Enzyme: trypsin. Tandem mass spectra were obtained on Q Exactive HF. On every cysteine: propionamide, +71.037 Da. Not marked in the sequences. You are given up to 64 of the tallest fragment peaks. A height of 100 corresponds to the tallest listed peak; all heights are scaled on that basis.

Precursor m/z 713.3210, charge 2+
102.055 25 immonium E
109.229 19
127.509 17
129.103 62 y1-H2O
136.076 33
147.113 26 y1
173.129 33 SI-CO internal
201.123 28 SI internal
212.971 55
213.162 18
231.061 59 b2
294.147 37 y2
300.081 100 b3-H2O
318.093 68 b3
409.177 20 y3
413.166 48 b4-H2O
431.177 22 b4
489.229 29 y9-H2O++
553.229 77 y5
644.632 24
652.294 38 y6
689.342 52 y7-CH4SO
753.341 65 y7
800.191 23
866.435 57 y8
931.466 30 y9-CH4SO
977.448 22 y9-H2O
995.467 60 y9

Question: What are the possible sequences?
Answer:
  DDSIEITVGSDM[Oxidation]K | 0.99

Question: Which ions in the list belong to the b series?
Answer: b2, b3 and b4.

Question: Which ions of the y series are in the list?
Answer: y1, y2, y3, y5, y6, y7, y8 and y9.

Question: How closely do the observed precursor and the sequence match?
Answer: Calculated m/z 713.3243 implies an error of -4.7 ppm.

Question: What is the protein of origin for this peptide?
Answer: Alpha-aminoadipic semialdehyde synthase, mitochondrial (AASS, A8E657), residues 502 to 514.